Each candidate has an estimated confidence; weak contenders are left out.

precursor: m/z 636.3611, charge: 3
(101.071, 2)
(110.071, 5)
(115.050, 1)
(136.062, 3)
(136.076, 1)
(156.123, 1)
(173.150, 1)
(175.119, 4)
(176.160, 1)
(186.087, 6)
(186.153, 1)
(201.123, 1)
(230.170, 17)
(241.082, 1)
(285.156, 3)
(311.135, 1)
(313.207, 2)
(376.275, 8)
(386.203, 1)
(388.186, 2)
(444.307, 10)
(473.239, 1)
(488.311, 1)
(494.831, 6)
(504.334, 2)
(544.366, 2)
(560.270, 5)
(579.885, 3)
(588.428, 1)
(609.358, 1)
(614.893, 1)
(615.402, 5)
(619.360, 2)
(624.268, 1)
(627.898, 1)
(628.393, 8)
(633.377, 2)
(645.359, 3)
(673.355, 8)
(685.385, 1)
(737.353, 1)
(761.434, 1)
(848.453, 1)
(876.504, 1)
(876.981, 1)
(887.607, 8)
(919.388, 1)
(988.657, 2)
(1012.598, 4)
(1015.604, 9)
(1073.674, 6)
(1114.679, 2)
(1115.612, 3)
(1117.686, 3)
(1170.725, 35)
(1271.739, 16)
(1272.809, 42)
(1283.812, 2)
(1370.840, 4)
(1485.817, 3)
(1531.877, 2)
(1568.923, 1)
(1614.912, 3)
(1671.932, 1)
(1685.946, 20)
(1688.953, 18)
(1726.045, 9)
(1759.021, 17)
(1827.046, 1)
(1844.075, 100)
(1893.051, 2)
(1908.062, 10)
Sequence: [TMT6plex]-M[Oxidation]C[Carbamidomethyl]SIPPK[TMT6plex]NEK[TMT6plex] (prob. 90%)
Modified residues: a TMT 6/10/11-plex tag on the N-terminus, oxidation on M1, carbamidomethylation on C2, a TMT 6/10/11-plex tag on K7 and a TMT 6/10/11-plex tag on K10
Calculated monoisotopic mass: 1906.0625 Da
Explained intensity: 20%
From protein: Calcium-regulated heat-stable protein 1 (CARHSP1, Q9Y2V2)
Location: 111-120
Taxon: Homo sapiens
Neutral mass: 1906.061 Da
Peaks accounted for: 230.170 (tag ion); 376.275 (y1); 473.239 (b2-CH4SO); 560.270 (b3-CH4SO); 619.360 (y3); 624.268 (b3); 673.355 (b4-CH4SO); 737.353 (b4); 1073.674 (y5); 1170.725 (y6); 1283.812 (y7); 1370.840 (y8)

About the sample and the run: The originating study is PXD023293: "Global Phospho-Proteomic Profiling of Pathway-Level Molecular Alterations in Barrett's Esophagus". The origin of the sample is Homo sapiens. The protein sample was treated with trypsin for digestion. Measured on Q Exactive HF-X. Fragments with a clear isotope pattern were recalculated as singly charged ions.